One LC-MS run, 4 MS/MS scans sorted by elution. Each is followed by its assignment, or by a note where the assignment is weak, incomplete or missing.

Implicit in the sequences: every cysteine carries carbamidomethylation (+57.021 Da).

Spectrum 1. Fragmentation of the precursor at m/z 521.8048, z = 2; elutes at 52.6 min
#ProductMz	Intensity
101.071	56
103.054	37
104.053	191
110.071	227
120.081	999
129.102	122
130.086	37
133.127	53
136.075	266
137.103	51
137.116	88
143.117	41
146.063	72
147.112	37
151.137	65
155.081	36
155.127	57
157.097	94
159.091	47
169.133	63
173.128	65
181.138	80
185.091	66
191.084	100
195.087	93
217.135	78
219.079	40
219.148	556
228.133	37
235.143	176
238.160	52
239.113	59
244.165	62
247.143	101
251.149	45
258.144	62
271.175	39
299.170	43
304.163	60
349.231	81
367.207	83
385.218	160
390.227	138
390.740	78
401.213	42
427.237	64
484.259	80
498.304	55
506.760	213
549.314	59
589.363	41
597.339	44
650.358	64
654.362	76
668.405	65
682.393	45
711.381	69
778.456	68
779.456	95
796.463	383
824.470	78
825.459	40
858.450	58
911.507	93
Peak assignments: 120.081 [imm(F)], 219.148 [a2], 796.463 [y8], 110.071 [imm(H)], 385.218 [y3], 129.102 [y1-H2O], 247.143 [b2], 157.097 [internal VG], 367.207 [y3-H2O], 778.456 [y8-H2O], 668.405 [y6], 304.163 [b3], 239.113 [internal HT], 498.304 [y4], 251.149 [internal IH], 299.170 [internal GAGI], 147.112 [y1], 130.086 [y1-NH3], 228.133 [internal VGA]
Peptide: FVGAGIIHTK, probability 99%
Cleavages seen: 6 of 9
Taxon: Homo sapiens
Stretches of unproven order: F1-V2, G5-I6, H8-T9

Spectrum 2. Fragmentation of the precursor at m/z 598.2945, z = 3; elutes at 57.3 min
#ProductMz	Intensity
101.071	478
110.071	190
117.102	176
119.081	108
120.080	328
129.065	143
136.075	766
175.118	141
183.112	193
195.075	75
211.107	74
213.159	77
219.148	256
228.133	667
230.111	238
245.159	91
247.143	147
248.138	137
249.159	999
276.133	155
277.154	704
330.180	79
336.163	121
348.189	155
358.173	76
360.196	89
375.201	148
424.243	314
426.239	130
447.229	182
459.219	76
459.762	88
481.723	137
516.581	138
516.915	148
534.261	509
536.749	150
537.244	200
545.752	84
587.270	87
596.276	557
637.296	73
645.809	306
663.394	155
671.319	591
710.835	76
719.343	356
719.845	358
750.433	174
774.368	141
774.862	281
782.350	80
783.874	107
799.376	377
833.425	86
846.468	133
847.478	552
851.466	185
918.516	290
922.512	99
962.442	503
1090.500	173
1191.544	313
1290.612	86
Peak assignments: 136.075 [imm(Y)], 228.133 [b2], 671.319 [y6], 596.276 [y10++], 534.261 [y5], 962.442 [y8], 101.071 [imm(Q)], 799.376 [y7], 719.845 [y12++ isotope], 719.343 [y12++], 120.080 [imm(F)], 1191.544 [y10], 645.809 [y11++], 774.862 [y13-NH3++], 219.148 [internal FV-CO], 230.111 [internal TQ], 537.244 [y9-NH3++], 110.071 [imm(H)], 447.229 [y4], 1090.500 [y9], 276.133 [internal QF], 348.189 [internal FVT], 536.749 [y9-H2O++], 375.201 [internal QFV], 247.143 [internal FV], 175.118 [y1], 774.368 [y13-H2O++], 248.138 [internal QF-CO], 481.723 [y8++], 336.163 [y6++], 360.196 [y3], 587.270 [y10-H2O++], 1290.612 [y11], 545.752 [y9++], 782.350 [y7-NH3], 330.180 [internal FVT-H2O], 710.835 [y12-NH3++], 637.296 [y11-NH3++]
Peptide: [+43.0058]-AIQFVTQYQHSSGQR, probability 99%
Cleavages seen: 12 of 14
Taxon: Homo sapiens
Stretches of unproven order: A1-I2, G13-Q14

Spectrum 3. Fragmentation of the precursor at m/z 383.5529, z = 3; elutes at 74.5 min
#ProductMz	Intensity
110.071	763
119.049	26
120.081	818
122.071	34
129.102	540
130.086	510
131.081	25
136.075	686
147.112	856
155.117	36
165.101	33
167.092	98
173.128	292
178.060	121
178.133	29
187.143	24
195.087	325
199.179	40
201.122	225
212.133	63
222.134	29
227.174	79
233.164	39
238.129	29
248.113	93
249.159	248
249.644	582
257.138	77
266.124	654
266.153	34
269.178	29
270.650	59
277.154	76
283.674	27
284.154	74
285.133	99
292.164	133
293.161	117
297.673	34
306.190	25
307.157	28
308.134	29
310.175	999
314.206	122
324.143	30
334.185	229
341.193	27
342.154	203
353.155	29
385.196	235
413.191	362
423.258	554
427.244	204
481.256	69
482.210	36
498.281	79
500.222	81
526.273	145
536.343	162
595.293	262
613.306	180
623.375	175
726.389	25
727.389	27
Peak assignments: 147.112 [y1], 120.081 [imm(F)], 110.071 [imm(H)], 129.102 [y1-H2O], 130.086 [y1-NH3]
Peptide: KFFIDLTHK, probability 30%; alternatively TAAPSPSLLYK isolated at M+1, probability 15%

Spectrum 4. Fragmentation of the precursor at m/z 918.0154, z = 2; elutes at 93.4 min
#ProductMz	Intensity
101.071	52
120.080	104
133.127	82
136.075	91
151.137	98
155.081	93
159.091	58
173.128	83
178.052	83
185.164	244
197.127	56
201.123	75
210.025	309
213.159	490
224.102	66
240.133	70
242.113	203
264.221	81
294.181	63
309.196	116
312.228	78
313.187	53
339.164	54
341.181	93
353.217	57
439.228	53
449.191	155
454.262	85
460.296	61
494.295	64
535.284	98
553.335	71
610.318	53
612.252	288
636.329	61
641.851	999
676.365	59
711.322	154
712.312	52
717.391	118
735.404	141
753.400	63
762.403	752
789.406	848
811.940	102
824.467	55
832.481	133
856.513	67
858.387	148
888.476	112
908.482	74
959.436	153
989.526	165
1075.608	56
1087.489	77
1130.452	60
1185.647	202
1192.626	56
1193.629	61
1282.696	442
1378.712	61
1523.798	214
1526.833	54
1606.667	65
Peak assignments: 641.851 [y13++], 789.406 [y8], 762.403 [y16++], 213.159 [b2], 1282.696 [y13], 185.164 [a2], 1523.798 [y16], 242.113 [internal PGS], 1185.647 [y12], 989.526 [y10], 888.476 [y9], 811.940 [y17++], 535.284 [internal PGSPPV], 155.081 [internal PG], 341.181 [internal VPGS], 173.128 [internal VT-CO], 312.228 [b3], 201.123 [internal VT], 553.335 [b6], 224.102 [internal PGS-H2O], 494.295 [internal PPVTV], 753.400 [y16-H2O++], 294.181 [internal PPV], 676.365 [y14-H2O++], 197.127 [internal VP], 339.164 [internal PGSP], 101.071 [imm(Q)]
Peptide: VIVPGSPPVTVPGSTATQK, probability 90%
Cleavages seen: 7 of 18
Taxon: Homo sapiens
Stretches of unproven order: V1-I2, P4-S6, P8-V9, P12-K19

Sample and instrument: Biological source: Homo sapiens. Ion dissociation was performed by HCD.